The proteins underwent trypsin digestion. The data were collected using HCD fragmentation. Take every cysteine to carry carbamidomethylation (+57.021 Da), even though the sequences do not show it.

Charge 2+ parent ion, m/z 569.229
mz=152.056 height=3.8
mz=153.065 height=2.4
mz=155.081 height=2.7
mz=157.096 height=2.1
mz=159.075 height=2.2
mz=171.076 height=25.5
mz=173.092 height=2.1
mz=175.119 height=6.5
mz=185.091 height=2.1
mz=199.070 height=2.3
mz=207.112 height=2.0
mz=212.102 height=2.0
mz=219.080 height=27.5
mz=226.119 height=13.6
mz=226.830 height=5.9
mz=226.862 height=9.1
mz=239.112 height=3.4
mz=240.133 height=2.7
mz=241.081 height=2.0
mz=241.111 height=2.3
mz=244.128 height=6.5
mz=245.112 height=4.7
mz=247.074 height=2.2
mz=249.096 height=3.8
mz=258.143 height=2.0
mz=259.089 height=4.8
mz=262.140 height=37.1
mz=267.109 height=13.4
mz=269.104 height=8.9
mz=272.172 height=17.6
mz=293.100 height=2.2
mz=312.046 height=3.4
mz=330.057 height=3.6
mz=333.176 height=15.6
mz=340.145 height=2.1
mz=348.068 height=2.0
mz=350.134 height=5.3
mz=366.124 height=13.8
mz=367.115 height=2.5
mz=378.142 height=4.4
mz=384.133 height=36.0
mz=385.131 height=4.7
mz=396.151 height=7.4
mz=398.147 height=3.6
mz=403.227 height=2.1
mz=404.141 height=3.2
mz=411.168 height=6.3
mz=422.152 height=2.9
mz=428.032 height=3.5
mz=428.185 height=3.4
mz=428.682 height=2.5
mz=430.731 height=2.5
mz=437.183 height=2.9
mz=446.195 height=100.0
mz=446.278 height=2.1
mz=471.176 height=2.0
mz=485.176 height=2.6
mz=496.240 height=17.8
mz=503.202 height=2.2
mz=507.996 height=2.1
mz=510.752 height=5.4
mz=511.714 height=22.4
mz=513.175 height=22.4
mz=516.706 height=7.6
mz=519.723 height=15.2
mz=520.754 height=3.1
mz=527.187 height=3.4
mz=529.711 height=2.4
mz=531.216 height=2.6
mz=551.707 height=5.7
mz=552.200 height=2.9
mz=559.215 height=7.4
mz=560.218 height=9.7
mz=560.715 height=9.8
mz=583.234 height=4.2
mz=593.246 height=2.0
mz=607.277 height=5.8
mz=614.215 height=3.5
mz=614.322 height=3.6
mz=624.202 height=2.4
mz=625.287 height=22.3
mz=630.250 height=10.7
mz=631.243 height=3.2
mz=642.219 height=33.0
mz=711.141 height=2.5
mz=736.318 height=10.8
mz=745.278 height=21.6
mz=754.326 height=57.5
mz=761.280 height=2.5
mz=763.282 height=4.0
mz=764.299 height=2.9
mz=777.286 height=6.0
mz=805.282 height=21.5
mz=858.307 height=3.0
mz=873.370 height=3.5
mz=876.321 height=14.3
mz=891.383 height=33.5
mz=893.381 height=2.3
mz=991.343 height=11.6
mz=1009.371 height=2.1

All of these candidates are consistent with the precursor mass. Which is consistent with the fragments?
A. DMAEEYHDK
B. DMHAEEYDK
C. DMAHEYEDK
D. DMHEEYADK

D = DMHEEYADK. Matched b and y ions by option: 7 for A, 9 for B, 7 for C and 15 for D.

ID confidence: 99%
Assignments:
219.08	a2
239.11	int HE-28
241.11	int MH-28
244.13	y2-18
245.11	y2-17
247.07	b2
249.10	int HE-18
262.14	y2
267.11	int HE
269.10	int MH
333.18	y3
350.13	int YAD
366.12	b3-18
378.14	int HEE-18
384.13	b3
396.15	int HEE
398.15	int MHE
422.15	int EEY
446.20	y7(2+)
496.24	y4
503.20	y8-17(2+)
511.71	y8(2+)
513.18	b4
559.22	int HEEY
560.72	parent-17(2+)
607.28	y5-18
624.20	b5-18
625.29	y5
642.22	b5
736.32	y6-18
754.33	y6
777.29	a6
805.28	b6
858.31	b7-18
873.37	y7-18
876.32	b7
891.38	y7
991.34	b8